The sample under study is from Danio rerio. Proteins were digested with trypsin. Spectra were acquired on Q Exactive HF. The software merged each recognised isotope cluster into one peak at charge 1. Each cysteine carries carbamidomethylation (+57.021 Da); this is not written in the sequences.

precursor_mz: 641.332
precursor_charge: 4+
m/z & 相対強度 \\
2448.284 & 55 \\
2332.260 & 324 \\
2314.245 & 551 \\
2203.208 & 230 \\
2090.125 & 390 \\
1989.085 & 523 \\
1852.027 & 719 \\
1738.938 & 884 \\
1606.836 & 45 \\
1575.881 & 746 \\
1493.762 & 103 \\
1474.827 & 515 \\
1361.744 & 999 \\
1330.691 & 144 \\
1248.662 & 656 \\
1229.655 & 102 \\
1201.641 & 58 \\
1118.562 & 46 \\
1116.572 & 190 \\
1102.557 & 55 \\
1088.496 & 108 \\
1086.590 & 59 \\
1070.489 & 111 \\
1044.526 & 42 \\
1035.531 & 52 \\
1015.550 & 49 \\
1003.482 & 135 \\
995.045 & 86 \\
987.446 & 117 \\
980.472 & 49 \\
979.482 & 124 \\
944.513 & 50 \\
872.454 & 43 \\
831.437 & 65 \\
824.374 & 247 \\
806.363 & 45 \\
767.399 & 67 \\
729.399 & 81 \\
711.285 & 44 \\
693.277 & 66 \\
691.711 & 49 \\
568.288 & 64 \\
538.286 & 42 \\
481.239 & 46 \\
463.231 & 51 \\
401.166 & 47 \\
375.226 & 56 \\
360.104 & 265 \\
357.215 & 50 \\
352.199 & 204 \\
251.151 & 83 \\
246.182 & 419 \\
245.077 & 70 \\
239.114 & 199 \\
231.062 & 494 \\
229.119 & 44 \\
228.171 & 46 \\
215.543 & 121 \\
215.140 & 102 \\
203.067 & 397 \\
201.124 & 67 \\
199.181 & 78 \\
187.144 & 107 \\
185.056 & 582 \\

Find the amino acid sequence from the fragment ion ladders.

At charge 4+, a precursor m/z of 641.332 gives a neutral mass of 2561.299 Da.

y series, C-terminal residue first, counted from water plus a proton (19.018):
y2 246.182: +227.164 = a gap that could be K + V
y3 375.226: +129.044 = E
y4 538.286: +163.060 = Y
y6 767.399: +229.113 = a gap that could be Q + T
y8 979.482: +212.083 = a gap that could be D + P
y10 1248.662: +269.180 = a gap that could be L/I + R
y11 1361.744: +113.082 = L/I
y12 1474.827: +113.083 = L/I
y13 1575.881: +101.054 = T
y14 1738.938: +163.057 = Y
y15 1852.027: +113.089 = L/I
y16 1989.085: +137.058 = H
y17 2090.125: +101.040 = T
y18 2203.208: +113.083 = L/I
y19 2332.260: +129.052 = E
The whole peptide (MH+) lies 230.05 above the last y ion, matching perhaps D + D

b ladder as read from the N-terminus, with a proton (1.007) as the base:
b2 231.062: +230.055 = perhaps D + D
b3 360.104: +129.042 = E
b? 824.374: +464.270 = a gap, not read here
b? 987.446: +163.072 = Y
b? 1088.496: +101.050 = T

Combined: <230.055>ELTHLYTLL<269.180><212.083><229.113>YE<227.164>. These steps give only the mass of each gap. L = Leu or Ile.

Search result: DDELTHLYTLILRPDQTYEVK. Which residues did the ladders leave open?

230.055 = DD (calculated 230.054)
269.180 = LR (calculated 269.185)
212.083 = PD (calculated 212.080)
229.113 = QT (calculated 229.106)
227.164 = VK (calculated 227.163)
Calculated mass 2561.301 Da; observed 2561.299 Da.

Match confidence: 0.99
Assigned peaks: 187.144 = LT-CO internal, 201.124 = EV-CO internal, 203.067 = a2, 215.140 = LT internal, 228.171 = y2-H2O, 229.119 = EV internal, 231.062 = b2, 239.114 = TH internal, 245.077 = DE internal, 246.182 = y2, 251.151 = HL internal, 352.199 = LTH internal, 357.215 = y3-H2O, 360.104 = b3, 375.226 = y3, 481.239 = y8-H2O^2, 538.286 = y4, 568.288 = y9^2, 693.277 = b6-H2O, 729.399 = y12-NH3^2, 767.399 = y6, 806.363 = b7-H2O, 824.374 = b7, 979.482 = y8, 987.446 = b8, 995.045 = y16^2, 1070.489 = b9-H2O, 1088.496 = b9, 1118.562 = y9-NH3, 1248.662 = y10, 1361.744 = y11, 1474.827 = y12, 1575.881 = y13, 1738.938 = y14, 1852.027 = y15, 1989.085 = y16, 2090.125 = y17, 2203.208 = y18, 2314.245 = y19-H2O, 2332.260 = y19